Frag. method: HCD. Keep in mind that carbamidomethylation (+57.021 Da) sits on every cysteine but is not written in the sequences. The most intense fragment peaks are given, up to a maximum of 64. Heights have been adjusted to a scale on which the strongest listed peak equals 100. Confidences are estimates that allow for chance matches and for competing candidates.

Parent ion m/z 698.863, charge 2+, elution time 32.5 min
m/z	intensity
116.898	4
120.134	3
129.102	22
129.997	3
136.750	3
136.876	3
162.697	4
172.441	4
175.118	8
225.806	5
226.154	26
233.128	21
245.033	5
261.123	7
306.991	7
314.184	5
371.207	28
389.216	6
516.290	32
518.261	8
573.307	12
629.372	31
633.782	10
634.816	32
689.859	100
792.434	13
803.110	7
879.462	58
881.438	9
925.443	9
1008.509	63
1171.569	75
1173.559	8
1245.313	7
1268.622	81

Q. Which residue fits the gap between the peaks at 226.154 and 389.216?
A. Observed 163.062, residue mass 163.063, matched to tyrosine (Y).

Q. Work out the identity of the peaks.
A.
175.118 → y1
516.290 → y5
629.372 → y6
792.434 → y7
879.462 → y8
1008.509 → y9
1171.569 → y10
1268.622 → y11
634.816 → y11(2+)
226.154 → b2
389.216 → b3
518.261 → b4
881.438 → b7
371.207 → b3-H2O
689.859 → prec-H2O(2+)
233.128 → internal PY-CO
261.123 → internal PY

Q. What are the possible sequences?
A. KPYESYIGANVR (firm, 99%)

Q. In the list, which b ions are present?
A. b2, b3, b4 and b7.